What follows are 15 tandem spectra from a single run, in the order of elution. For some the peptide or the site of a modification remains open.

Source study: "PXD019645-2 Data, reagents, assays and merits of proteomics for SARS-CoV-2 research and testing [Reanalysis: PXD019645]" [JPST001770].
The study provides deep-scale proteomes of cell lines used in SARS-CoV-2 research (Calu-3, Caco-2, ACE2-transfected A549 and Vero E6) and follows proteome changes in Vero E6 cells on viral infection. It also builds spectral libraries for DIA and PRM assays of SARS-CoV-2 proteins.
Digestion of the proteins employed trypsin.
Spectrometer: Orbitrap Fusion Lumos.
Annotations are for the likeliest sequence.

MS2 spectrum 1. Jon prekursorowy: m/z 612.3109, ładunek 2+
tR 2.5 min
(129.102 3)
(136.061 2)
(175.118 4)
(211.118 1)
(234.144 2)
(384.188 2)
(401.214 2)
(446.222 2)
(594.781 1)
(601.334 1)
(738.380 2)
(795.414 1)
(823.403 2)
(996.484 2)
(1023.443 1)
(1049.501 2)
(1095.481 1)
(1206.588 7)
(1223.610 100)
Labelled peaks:
1223.610: prec
175.118: y1
384.188: y3-NH3
823.403: b7
1049.501: b9
401.214: y3
996.484: y8
738.380: y6
601.334: y5
795.414: a7
211.118: b2-NH3
Best hit: AREEHTVPER
Match probability: 90%

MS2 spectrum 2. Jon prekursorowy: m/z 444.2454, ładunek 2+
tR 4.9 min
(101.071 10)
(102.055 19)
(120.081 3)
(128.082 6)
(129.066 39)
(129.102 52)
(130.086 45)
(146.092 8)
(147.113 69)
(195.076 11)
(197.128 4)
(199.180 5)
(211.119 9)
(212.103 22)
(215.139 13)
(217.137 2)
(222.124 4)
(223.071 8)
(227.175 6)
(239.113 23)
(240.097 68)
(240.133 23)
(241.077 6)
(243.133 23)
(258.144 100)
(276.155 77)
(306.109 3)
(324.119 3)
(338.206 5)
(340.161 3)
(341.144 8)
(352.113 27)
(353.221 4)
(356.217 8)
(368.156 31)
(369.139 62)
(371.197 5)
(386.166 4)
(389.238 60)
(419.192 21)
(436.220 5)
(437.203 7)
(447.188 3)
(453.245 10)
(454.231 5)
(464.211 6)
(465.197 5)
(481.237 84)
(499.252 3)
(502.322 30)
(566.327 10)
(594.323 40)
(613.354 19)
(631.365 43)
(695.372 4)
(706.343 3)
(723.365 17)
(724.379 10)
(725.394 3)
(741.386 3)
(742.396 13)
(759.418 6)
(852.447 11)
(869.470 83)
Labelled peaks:
258.144: y2-H2O
481.237: b4-H2O
276.155: y2
147.113: y1
240.097: b2-NH3
369.139: b3-NH3
389.238: y3
129.102: y1-H2O
130.086: y1-NH3
631.365: y5
594.323: b5-H2O
368.156: b3-H2O
502.322: y4
243.133: internal EL
239.113: b2-H2O
102.055: E immonium
613.354: y5-H2O
723.365: b6-H2O
215.139: internal EL-CO
742.396: y6-NH3
101.071: a1
356.217: internal ELI
759.418: y6
227.175: internal LI
199.180: internal LI-CO
338.206: internal ELI-H2O
386.166: b3
499.252: b4
Best hit: QQELIEK
Match probability: 45%
Next best: QQEILEK, 45%; QQELLEK, 5%
I/L variants: identical fragment masses.

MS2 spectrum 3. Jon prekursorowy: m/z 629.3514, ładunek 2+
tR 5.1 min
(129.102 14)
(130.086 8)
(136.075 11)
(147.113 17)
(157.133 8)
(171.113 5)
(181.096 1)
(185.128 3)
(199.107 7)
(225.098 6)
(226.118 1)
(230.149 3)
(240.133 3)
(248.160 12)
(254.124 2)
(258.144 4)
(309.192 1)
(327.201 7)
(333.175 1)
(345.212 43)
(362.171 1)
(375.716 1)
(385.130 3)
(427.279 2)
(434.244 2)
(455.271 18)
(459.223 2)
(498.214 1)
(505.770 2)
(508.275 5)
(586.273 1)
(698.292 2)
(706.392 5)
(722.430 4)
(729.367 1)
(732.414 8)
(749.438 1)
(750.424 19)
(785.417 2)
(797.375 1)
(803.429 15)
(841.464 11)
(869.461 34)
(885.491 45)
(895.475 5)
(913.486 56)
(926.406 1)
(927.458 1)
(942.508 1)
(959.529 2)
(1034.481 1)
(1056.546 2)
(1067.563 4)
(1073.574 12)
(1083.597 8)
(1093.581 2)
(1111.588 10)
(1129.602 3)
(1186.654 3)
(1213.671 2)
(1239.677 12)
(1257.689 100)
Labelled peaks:
1257.689: prec
913.486: b8
885.491: a8
345.212: y3
750.424: b7
455.271: b4
147.113: y1
803.429: y7
129.102: y1-H2O
248.160: y2
1073.574: y9
136.075: Y immonium
1111.588: b10
157.133: a2
1083.597: a10
732.414: b7-H2O
130.086: y1-NH3
199.107: internal PT
327.201: y3-H2O
171.113: internal PT-CO
895.475: b8-H2O
508.275: y4
722.430: a7
185.128: b2
230.149: y2-H2O
1186.654: y10
959.529: y8
1056.546: y9-NH3
785.417: y7-H2O
427.279: a4
505.770: b9++
459.223: internal PPTY
1093.581: b10-H2O
375.716: b7++
181.096: internal PT-H2O
362.171: internal PTY
942.508: y8-NH3
Best hit: ALNRPPTYPTK
Match probability: 99%

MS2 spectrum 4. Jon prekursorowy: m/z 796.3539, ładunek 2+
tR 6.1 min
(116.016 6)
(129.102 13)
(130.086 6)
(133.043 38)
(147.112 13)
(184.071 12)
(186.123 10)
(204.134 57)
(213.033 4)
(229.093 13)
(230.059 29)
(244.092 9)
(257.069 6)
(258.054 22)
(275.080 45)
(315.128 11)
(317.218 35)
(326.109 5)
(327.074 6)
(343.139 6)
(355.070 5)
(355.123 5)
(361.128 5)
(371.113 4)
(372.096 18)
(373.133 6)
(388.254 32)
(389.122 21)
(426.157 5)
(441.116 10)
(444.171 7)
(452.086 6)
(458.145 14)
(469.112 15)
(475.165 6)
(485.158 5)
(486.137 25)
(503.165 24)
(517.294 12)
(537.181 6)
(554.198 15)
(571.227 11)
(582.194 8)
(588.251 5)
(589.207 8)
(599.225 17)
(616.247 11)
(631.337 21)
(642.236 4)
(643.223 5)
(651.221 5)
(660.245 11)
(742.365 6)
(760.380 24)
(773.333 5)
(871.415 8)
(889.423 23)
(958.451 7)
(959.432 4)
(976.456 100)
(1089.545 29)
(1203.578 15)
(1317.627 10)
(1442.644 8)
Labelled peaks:
976.456: y9
204.134: y2
275.080: b2
133.043: a1
317.218: y3
388.254: y4
1089.545: y10
486.137: b4-NH3
760.380: y7
503.165: b4
889.423: y8
258.054: b2-NH3
389.122: b3
631.337: y6
372.096: b3-NH3
599.225: b5-NH3
1203.578: y11
147.112: y1
129.102: y1-H2O
229.093: internal NN
517.294: y5
315.128: internal NEA
616.247: b5
186.123: y2-H2O
1317.627: y12
244.092: internal EN
871.415: y8-H2O
958.451: y9-H2O
444.171: internal ENEA
257.069: b2-H2O
373.133: internal EEN
742.365: y7-H2O
130.086: y1-NH3
355.123: internal EEN-H2O
485.158: b4-H2O
588.251: a5
361.128: a3
959.432: y9-NH3
371.113: b3-H2O
Best hit: C[Carbamidomethyl]NNNLSEENEALGK
Match probability: 99%

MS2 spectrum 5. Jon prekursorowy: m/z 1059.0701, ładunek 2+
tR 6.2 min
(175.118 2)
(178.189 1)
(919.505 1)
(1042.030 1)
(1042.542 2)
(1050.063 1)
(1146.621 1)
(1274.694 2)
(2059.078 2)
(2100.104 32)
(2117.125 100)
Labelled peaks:
2117.125: prec
175.118: y1
1274.694: b11
1146.621: b10
1050.063: prec-H2O++
919.505: b8
Best hit: RPAPQQIQQVQQQAVQNR
Match probability: 60%
Next best: something else, 40%

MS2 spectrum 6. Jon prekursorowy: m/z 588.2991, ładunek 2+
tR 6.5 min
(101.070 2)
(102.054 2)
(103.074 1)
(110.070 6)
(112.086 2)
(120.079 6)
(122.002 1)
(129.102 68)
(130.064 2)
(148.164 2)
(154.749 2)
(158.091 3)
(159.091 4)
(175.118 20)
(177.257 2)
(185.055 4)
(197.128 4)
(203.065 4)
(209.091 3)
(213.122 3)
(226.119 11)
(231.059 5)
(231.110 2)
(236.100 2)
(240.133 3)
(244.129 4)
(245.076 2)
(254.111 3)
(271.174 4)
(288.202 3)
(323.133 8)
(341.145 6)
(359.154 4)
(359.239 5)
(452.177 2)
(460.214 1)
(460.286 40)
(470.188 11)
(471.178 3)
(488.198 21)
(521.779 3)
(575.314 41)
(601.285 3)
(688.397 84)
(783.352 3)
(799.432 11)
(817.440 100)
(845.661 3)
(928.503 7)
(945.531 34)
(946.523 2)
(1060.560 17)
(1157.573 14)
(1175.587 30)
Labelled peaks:
817.440: y7
688.397: y6
575.314: y5
460.286: y4
945.531: y8
1175.587: prec
488.198: b4
175.118: y1
1060.560: y9
470.188: b4-H2O
799.432: y7-H2O
928.503: y8-NH3
341.145: b3-H2O
359.239: y3
231.059: b2
271.174: y2-NH3
244.129: internal DK
203.065: a2
359.154: b3
158.091: y1-NH3
601.285: b5
288.202: y2
521.779: y9-H2O++
102.054: E immonium
112.086: R-NH3 immonium
Best hit: DDKELDTAIR
Match probability: 99%

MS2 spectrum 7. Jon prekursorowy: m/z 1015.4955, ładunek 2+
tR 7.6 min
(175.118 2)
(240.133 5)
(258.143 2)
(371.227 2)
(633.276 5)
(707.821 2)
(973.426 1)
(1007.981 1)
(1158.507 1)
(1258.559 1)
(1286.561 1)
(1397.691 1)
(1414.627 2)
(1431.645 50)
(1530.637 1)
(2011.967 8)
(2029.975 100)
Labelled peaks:
2029.975: prec
1431.645: y16
240.133: b3-H2O
633.276: y5
175.118: y1
371.227: b4
1414.627: y16-NH3
258.143: b3
1286.561: y14-NH3
1158.507: y12-NH3
973.426: y9-NH3
Best hit: GSLLLDGAGAGGAGGSRPC[Carbamidomethyl]SNR
Match probability: 60%
Next best: something else, 40%

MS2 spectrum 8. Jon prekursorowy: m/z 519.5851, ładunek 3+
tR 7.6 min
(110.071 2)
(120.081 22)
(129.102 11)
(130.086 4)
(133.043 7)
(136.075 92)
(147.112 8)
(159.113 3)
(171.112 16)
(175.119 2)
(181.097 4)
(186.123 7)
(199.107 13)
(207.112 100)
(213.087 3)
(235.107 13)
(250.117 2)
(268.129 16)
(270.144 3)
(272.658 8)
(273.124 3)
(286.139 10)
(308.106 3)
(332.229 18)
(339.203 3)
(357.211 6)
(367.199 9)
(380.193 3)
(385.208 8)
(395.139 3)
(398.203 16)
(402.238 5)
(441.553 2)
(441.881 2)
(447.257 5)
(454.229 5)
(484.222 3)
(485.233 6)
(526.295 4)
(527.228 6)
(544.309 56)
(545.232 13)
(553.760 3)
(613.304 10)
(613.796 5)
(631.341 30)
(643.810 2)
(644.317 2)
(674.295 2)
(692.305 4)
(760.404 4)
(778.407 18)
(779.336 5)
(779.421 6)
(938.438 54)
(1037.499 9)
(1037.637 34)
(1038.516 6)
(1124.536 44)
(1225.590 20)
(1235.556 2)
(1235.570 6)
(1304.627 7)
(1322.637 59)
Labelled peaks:
207.112: a2
136.075: Y immonium
1322.637: y12
544.309: y5
938.438: y8
1124.536: y10
631.341: y6
120.081: F immonium
1225.590: y11
778.407: y7
332.229: y3
171.112: internal PT-CO
268.129: internal PTS-H2O
398.203: internal PDGK
235.107: b2
199.107: internal PT
129.102: y1-H2O
286.139: internal PTS
1037.499: y9
272.658: y5++
385.208: internal PTSV
147.112: y1
133.043: C(cam) immonium
1304.627: y12-H2O
186.123: internal GK
779.336: b7
447.257: y4
130.086: y1-NH3
692.305: internal PTSVC[Carbamidomethyl]F
526.295: y5-H2O
181.097: internal PT-H2O
760.404: y7-H2O
395.139: internal C[Carbamidomethyl]FS
213.087: internal PD
308.106: internal C[Carbamidomethyl]F
441.553: y12+++
Best hit: AYPTSVC[Carbamidomethyl]FSPDGKK
Match probability: 99%

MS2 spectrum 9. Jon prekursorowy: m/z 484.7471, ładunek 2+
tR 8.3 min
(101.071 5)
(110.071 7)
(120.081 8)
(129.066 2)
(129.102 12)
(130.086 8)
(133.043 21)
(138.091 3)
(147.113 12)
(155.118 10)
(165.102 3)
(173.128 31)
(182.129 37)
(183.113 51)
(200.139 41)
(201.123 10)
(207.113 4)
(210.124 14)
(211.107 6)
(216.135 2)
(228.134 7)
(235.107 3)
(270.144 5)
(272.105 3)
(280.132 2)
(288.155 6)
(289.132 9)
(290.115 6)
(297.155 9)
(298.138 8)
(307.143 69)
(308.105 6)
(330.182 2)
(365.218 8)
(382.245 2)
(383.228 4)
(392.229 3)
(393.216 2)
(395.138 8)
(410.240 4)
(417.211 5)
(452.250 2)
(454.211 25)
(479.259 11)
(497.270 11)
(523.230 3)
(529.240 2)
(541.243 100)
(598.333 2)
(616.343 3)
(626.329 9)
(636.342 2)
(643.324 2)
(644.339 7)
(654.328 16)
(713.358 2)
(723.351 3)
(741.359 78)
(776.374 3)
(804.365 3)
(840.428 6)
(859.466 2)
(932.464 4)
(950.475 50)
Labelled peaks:
541.243: y4
741.359: y6
307.143: y2
183.113: internal SI-H2O
200.139: a2
173.128: internal SI-CO
454.211: y3
133.043: C(cam) immonium
654.328: y5
210.124: b2-H2O
147.113: y1
129.102: y1-H2O
497.270: b5-H2O
201.123: internal SI
297.155: b3-H2O
289.132: y2-H2O
395.138: internal SFC[Carbamidomethyl]
120.081: F immonium
298.138: b3-NH3
130.086: y1-NH3
228.134: b2
644.339: b6-H2O
211.107: b2-NH3
308.105: internal FC[Carbamidomethyl]
840.428: y7
290.115: y2-NH3
288.155: internal SIS
270.144: internal SIS-H2O
101.071: a1
410.240: b4-H2O
207.113: internal SF-CO
723.351: y6-H2O
235.107: internal SF
804.365: b7-H2O
523.230: y4-H2O
Best hit: QVSISFC[Carbamidomethyl]K
Match probability: 99%

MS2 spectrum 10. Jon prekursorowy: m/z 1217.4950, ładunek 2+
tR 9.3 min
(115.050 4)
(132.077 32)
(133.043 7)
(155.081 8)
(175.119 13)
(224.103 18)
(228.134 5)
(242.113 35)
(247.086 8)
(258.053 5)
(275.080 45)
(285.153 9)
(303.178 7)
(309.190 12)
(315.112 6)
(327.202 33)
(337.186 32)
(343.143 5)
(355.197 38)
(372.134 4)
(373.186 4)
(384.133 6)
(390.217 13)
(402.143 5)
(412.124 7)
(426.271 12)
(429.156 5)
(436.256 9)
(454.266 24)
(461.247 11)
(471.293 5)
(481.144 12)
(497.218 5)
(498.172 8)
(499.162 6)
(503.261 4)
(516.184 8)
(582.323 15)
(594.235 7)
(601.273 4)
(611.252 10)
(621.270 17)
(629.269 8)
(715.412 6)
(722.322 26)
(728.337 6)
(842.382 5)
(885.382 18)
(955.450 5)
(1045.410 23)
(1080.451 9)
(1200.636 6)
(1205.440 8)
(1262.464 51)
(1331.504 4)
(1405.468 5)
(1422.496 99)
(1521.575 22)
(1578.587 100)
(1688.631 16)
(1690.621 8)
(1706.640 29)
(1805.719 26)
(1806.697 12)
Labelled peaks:
1578.587: y13
1422.496: y11
1262.464: y10
275.080: b2
355.197: internal PGSI
242.113: internal PGS
1706.640: y14
1805.719: y15
722.322: y6
454.266: internal PGSIV
1045.410: y8
1521.575: y12
885.382: y7
224.103: internal PGS-H2O
621.270: y5
1688.631: y14-H2O
582.323: internal PGSIVQ
175.119: y1
390.217: y3
461.247: y4
611.252: b6-H2O
1080.451: y19++
285.153: internal VQG
1205.440: y9
498.172: b5-H2O
155.081: internal PG
247.086: a2
516.184: b5
629.269: b6
303.178: y2
412.124: b4-NH3
133.043: C(cam) immonium
315.112: internal C[Carbamidomethyl]PG
728.337: b7
499.162: b5-NH3
228.134: internal VQ
402.143: internal C[Carbamidomethyl]PGS
258.053: b2-NH3
1405.468: y11-NH3
429.156: b4
372.134: b3
601.273: a6
373.186: y3-NH3
Best hit: NC[Carbamidomethyl]PGSIVQGVC[Carbamidomethyl]GC[Carbamidomethyl]C[Carbamidomethyl]YTC[Carbamidomethyl]ASQR
Match probability: 99%

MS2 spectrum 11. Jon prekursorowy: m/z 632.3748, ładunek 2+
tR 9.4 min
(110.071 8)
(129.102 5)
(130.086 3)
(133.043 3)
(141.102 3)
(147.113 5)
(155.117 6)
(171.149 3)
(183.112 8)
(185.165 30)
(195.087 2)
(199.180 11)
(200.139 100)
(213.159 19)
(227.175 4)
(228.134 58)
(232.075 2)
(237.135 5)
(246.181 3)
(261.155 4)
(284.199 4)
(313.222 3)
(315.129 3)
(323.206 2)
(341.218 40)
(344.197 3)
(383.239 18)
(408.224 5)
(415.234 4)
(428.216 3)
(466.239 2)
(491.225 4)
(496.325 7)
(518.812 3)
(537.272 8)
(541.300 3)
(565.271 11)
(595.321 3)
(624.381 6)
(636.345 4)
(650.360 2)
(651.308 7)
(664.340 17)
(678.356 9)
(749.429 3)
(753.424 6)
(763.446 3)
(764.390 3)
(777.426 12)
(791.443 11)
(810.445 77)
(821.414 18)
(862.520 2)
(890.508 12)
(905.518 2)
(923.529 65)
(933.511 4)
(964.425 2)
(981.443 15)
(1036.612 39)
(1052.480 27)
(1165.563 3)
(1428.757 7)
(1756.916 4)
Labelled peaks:
200.139: a2
810.445: y7
923.529: y8
228.134: b2
341.218: b3
1036.612: y9
383.239: y3
199.180: internal IL-CO
110.071: H immonium
496.325: y4
624.381: y5
753.424: y6
237.135: internal HV
129.102: y1-H2O
147.113: y1
227.175: internal IL
246.181: y2
313.222: a3
428.216: internal IGEQ
518.812: y9++
315.129: internal GEQ
130.086: y1-NH3
905.518: y8-H2O
323.206: b3-H2O
Best hit: NILIGEQLHVK
Match probability: 99%
Likely co-fragmented peptide: VLAC[Carbamidomethyl]GLNEFNK [z=2] - b2 213.159, y2 261.155, y3 408.224, y5 651.308, y6 764.390, y7 821.414, y8 981.443, y9 1052.480, y10 1165.563

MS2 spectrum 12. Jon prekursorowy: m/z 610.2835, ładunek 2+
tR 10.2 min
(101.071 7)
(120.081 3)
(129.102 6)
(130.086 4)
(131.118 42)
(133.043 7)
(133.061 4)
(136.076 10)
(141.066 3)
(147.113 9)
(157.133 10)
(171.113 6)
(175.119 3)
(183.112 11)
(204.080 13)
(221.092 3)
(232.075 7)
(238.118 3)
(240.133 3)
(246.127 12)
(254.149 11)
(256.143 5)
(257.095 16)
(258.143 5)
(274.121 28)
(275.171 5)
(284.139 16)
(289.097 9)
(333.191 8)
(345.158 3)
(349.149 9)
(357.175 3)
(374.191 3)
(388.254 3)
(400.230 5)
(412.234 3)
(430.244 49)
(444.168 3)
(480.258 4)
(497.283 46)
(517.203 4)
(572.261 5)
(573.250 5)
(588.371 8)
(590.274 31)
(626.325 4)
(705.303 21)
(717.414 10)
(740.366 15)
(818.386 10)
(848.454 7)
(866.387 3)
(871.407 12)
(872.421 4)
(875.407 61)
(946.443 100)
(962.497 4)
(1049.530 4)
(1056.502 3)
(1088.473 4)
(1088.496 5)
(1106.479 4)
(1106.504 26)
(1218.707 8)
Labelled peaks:
946.443: y8
875.407: y7
430.244: y3
590.274: y4
274.121: b2
705.303: y5
284.139: internal PW
204.080: internal C[Carbamidomethyl]A-CO
246.127: a2
818.386: y6
289.097: internal C[Carbamidomethyl]AG
147.113: y1
333.191: y2
133.043: C(cam) immonium
232.075: internal C[Carbamidomethyl]A
171.113: internal GL
129.102: y1-H2O
256.143: internal PW-CO
572.261: y4-H2O
573.250: y4-NH3
130.086: y1-NH3
1088.473: y9-H2O
1106.479: y9
444.168: internal C[Carbamidomethyl]PW
412.234: y3-H2O
357.175: internal AGLD
345.158: b3
Best hit: LC[Carbamidomethyl]AGLDC[Carbamidomethyl]PWK
Match probability: 99%

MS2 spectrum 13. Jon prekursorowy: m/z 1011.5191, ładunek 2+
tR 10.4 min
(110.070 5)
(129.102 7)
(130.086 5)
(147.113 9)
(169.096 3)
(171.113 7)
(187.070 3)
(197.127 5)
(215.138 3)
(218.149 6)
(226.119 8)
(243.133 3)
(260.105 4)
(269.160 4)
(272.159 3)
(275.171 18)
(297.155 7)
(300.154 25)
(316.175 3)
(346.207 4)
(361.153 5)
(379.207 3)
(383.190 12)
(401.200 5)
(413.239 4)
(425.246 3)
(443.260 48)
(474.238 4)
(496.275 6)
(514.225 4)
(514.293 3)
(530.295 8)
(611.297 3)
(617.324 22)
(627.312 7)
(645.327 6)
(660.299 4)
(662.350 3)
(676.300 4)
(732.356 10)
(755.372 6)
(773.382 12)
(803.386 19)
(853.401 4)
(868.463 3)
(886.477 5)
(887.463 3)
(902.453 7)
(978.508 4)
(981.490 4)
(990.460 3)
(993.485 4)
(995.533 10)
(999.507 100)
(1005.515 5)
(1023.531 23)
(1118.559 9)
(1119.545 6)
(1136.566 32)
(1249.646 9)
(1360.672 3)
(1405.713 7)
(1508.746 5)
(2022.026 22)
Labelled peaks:
999.507: y11
443.260: y5
1136.566: y12
300.154: b3
1023.531: b9
2022.026: prec
617.324: y7
803.386: y9
275.171: y3
383.190: internal PVAD
773.382: b7
995.533: a9
732.356: y8
1249.646: y13
1118.559: y12-H2O
147.113: y1
530.295: y6
226.119: internal PAG
129.102: y1-H2O
297.155: internal PAGA
627.312: b6-H2O
1405.713: b13
902.453: y10
171.113: b2
755.372: b7-H2O
1119.545: y12-NH3
496.275: b5-H2O
218.149: y2
645.327: b6
1508.746: y15
886.477: b8
401.200: internal GELT
130.086: y1-NH3
110.070: H immonium
1005.515: b9-H2O
361.153: internal TMQ
197.127: internal PV
981.490: y11-H2O
260.105: internal MQ
413.239: b4
474.238: internal LTMQ
346.207: y4
1360.672: y14-NH3
187.070: internal GE
868.463: b8-H2O
243.133: internal EL
514.293: b5
215.138: internal LT
379.207: internal QLH
169.096: internal PA
272.159: a3
Best hit: LGELTMQLHPVADSSPAGAK
Match probability: 99%

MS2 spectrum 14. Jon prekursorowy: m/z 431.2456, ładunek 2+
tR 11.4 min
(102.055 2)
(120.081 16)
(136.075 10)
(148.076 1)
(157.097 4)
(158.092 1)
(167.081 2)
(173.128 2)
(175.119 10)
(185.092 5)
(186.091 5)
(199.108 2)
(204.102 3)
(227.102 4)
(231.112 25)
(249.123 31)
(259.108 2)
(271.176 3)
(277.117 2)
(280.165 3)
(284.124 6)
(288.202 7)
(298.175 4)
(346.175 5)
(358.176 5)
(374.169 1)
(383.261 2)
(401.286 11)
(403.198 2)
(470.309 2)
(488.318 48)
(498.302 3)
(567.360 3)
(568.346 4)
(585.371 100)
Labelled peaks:
585.371: y5
488.318: y4
249.123: a2
120.081: F immonium
401.286: y3
175.119: y1
288.202: y2
185.092: internal PS
346.175: a3
157.097: internal PS-CO
298.175: internal PSI
568.346: y5-NH3
271.176: y2-NH3
567.360: y5-H2O
280.165: internal PSI-H2O
167.081: internal PS-H2O
277.117: b2
259.108: b2-H2O
102.055: a1
470.309: y4-H2O
374.169: b3
158.092: y1-NH3
Best hit: EFPSILR
Match probability: 99%

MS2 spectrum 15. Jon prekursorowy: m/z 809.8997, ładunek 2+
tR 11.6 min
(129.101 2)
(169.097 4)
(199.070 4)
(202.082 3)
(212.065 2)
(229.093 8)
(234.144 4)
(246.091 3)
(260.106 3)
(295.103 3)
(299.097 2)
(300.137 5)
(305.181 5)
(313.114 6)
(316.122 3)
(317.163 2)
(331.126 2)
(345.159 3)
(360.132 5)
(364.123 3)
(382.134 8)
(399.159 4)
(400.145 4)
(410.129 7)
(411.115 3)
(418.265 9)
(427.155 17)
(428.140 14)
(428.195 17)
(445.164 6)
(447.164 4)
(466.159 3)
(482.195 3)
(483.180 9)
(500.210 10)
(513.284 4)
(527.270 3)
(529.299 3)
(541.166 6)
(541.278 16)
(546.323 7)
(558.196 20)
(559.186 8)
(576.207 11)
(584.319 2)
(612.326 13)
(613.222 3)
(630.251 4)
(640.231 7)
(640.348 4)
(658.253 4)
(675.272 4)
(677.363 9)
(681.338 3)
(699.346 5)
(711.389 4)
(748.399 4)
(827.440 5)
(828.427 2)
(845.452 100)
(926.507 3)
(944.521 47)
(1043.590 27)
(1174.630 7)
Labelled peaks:
845.452: y8
944.521: y9
1043.590: y10
558.196: b5-H2O
427.155: b4-H2O
428.195: internal PAMQ
541.278: internal PAMQL
428.140: b4-NH3
576.207: b5
677.363: y6
418.265: y4
229.093: internal NN
546.323: y5
1174.630: y11
313.114: b3-H2O
445.164: b4
300.137: internal PAM
360.132: internal NNM
305.181: y3
827.440: y8-H2O
748.399: y7
675.272: b6
234.144: y2
658.253: b6-NH3
169.097: internal PA
199.070: b2-H2O
447.164: internal SNNM
345.159: internal NMV
260.106: internal MQ
316.122: internal SNN
246.091: internal NM
529.299: y5-NH3
926.507: y9-H2O
202.082: internal SN
828.427: y8-NH3
331.126: b3
129.101: y1-H2O
Best hit: ESNNMVVPAMQLASK
Match probability: 99%